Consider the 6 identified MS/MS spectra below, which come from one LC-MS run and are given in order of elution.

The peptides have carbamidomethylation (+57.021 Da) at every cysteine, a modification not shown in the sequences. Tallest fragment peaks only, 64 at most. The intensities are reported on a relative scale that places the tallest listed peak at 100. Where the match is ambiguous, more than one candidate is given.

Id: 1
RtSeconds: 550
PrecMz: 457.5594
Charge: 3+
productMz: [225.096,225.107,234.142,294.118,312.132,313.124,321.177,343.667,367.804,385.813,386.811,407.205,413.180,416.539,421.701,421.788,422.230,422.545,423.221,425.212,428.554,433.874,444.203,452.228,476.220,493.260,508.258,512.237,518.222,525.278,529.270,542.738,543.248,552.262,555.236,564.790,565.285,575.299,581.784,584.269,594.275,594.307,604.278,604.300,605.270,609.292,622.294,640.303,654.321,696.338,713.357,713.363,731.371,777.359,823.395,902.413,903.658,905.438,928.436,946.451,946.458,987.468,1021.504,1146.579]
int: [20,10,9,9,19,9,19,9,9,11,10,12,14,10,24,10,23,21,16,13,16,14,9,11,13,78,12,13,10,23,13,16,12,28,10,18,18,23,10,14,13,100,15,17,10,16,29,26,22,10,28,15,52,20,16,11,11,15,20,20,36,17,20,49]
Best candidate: SHSLSQHTATSSK (confident)
Bond coverage: 10 of 12
Protein's organism: Homo sapiens
Observed mass: 1369.656 Da
Residues whose order the peaks leave open: S1-H2, S12-K13
Fragment assignments: 225.10 b(2) | 234.14 y(2) | 294.12 b(3)-H2O | 312.13 b(3) | 321.18 y(3) | 407.21 b(4)-H2O | 421.70 y(8)-NH3^2 | 422.23 y(4) | 425.21 b(4) | 493.26 y(5) | 512.24 b(5) | 564.79 y(11)-H2O^2 | 565.29 y(11)-NH3^2 | 594.31 y(6) | 604.28 b(12)-NH3^2 | 622.29 b(6)-H2O | 640.30 b(6) | 713.36 y(7)-H2O | 731.37 y(7) | 777.36 b(7) | 928.44 y(9)-H2O | 946.46 y(9) | 1146.58 y(11)

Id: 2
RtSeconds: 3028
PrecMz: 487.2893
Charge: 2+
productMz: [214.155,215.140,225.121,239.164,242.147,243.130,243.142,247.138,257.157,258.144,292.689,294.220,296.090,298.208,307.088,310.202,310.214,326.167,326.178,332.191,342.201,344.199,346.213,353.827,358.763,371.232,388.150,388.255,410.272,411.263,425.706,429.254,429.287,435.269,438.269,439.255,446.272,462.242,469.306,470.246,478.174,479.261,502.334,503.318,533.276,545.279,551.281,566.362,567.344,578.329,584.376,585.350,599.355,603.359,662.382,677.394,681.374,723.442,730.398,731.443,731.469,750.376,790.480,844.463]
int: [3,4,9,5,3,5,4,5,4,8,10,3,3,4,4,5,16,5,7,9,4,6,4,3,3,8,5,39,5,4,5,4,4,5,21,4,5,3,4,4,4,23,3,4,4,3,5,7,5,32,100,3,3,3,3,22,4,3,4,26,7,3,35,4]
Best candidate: ELFPVLQK (probable)
Bond coverage: 3 of 7
Protein's organism: Homo sapiens
Observed mass: 972.564 Da
Residues whose order the peaks leave open: E1-L2, P4-V5, L6-K8
Fragment assignments: 215.14 a(2) | 225.12 b(2)-H2O | 243.13 b(2) | 258.14 y(2)-NH3 | 292.69 y(5)^2 | 310.21 internal PVL | 344.20 internal FPV | 371.23 y(3)-NH3 | 388.26 y(3) | 438.27 internal PVLQ | 567.34 y(5)-NH3 | 584.38 y(5) | 731.44 y(6)

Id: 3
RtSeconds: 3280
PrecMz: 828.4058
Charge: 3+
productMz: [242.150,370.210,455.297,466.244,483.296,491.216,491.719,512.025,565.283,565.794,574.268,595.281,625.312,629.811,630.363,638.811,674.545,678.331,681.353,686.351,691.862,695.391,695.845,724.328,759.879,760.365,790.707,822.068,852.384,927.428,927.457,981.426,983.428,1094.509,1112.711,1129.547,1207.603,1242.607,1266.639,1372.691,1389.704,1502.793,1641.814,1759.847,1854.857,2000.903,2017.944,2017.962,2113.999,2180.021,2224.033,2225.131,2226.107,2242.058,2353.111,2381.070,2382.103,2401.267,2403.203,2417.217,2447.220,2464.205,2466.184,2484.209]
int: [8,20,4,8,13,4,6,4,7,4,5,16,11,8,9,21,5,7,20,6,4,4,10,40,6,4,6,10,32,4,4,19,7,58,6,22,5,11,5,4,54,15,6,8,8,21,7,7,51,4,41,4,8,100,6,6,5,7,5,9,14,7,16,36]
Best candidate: LQQLFNHTM(+15.99)FILEQEEYQR (confident)
Bond coverage: 13 of 18
Observed mass: 2482.196 Da
Residues whose order the peaks leave open: N6-M9, Y17-R19
Fragment assignments: 242.15 b(2) | 370.21 b(3) | 455.30 a(4) | 466.24 y(3) | 483.30 b(4) | 491.22 y(7)^2 | 565.28 b(9)^2 | 595.28 y(4) | 629.81 b(10)-H2O^2 | 630.36 b(5) | 638.81 b(10)^2 | 686.35 b(11)-H2O^2 | 724.33 y(5) | 790.71 y(18)^3 | 852.38 y(6) | 927.43 y(14)^2 | 981.43 y(7) | 1094.51 y(8) | 1129.55 b(9) | 1207.60 y(9) | 1372.69 b(11)-NH3 | 1389.70 b(11) | 1502.79 b(12) | 2000.90 y(15) | 2017.96 b(16) | 2114.00 y(16) | 2224.03 y(17)-H2O | 2242.06 y(17) | 2353.11 y(18)-NH3

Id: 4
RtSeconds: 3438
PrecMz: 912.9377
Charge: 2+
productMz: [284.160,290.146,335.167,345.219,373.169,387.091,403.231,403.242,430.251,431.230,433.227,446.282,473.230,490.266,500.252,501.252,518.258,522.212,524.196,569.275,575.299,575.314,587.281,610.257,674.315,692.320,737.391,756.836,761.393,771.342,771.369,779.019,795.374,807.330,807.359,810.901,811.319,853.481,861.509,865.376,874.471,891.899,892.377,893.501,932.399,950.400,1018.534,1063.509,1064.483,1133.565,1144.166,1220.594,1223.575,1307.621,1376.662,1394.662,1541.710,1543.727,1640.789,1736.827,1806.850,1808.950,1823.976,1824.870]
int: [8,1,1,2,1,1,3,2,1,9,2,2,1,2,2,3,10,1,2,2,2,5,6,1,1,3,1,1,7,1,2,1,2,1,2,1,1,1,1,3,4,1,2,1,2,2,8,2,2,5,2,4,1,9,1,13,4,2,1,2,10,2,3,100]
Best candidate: SPVFSSSDGSLWETVAR (confident)
Bond coverage: 11 of 16
Protein's organism: Homo sapiens
Observed mass: 1823.861 Da
Residues whose order the peaks leave open: S1-P2, G9-S10, E13-T14, V15-R17
Fragment assignments: 284.16 b(3) | 345.22 y(3) | 373.17 internal DGSL | 403.23 a(4) | 431.23 b(4) | 490.27 a(5) | 500.25 b(5)-H2O | 501.25 y(9)-NH3^2 | 518.26 b(5) | 575.31 y(5) | 587.28 b(6)-H2O | 674.32 b(7)-H2O | 692.32 b(7) | 761.39 y(6) | 771.37 y(14)^2 | 807.36 b(8) | 874.47 y(7) | 1018.53 y(9) | 1064.48 b(11) | 1133.57 y(10) | 1220.59 y(11) | 1307.62 y(12) | 1376.66 y(13)-H2O | 1394.66 y(13) | 1541.71 y(14) | 1640.79 y(15) | 1824.87 precursor

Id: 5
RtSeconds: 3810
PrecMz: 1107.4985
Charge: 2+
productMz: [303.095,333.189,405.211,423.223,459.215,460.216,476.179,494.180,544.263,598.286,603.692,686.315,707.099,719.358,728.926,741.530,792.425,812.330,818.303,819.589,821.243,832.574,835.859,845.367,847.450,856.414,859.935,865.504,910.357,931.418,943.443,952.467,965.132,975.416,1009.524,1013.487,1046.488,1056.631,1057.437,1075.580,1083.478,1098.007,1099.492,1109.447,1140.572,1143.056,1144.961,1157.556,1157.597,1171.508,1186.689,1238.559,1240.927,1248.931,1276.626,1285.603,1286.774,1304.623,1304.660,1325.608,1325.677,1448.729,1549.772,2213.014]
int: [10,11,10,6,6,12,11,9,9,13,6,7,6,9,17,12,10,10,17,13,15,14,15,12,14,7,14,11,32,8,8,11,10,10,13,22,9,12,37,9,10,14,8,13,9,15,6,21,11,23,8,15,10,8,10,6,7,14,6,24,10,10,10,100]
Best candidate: TSGNVEDDLIIFPDDCEFK (probable)
Bond coverage: 6 of 18
Protein's organism: Homo sapiens
Observed mass: 2212.982 Da
Residues whose order the peaks leave open: T1-V5, E6-D8, P13-C16, E17-K19
Fragment assignments: 405.21 y(3)-H2O | 423.22 y(3) | 459.22 b(5) | 818.30 b(8) | 910.36 y(7) | 931.42 b(9) | 1057.44 y(8) | 1157.56 b(11) | 1276.63 a(12) | 1304.62 b(12)

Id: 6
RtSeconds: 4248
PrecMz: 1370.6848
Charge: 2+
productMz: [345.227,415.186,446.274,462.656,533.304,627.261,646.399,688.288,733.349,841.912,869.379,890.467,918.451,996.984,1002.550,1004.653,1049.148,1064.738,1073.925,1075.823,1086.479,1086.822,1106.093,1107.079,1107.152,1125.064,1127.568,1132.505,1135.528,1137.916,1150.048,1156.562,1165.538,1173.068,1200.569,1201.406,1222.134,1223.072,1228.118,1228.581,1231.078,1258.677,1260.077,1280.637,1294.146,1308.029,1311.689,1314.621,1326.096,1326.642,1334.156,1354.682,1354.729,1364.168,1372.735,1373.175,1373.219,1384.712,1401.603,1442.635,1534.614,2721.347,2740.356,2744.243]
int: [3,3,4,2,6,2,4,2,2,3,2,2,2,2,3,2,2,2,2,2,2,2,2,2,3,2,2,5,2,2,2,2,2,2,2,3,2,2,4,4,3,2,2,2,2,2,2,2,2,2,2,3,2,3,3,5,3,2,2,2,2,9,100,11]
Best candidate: DGLEDPLEDTGLVQQQLDQLSTIGR (probable)
Bond coverage: 11 of 24
Protein's organism: Homo sapiens
Observed mass: 2739.355 Da
Residues whose order the peaks leave open: D1-L3, L7-E8, D9-Q14, L17-Q19, I23-R25
Fragment assignments: 345.23 y(3) | 415.19 b(4) | 446.27 y(4) | 533.30 y(5) | 627.26 b(6) | 646.40 y(6) | 869.38 b(8) | 1002.55 y(9) | 1106.09 y(20)^2 | 1228.12 y(22)^2 | 1258.68 y(11) | 2740.36 precursor

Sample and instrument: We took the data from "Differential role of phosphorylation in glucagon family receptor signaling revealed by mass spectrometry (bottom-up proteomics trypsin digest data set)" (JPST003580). This one is from Homo sapiens. Experimental condition: strain: FreeStyle 293-F; material: cells; treatment: vehicle (DMSO); time: 10 min. Proteins were cut into peptides with trypsin.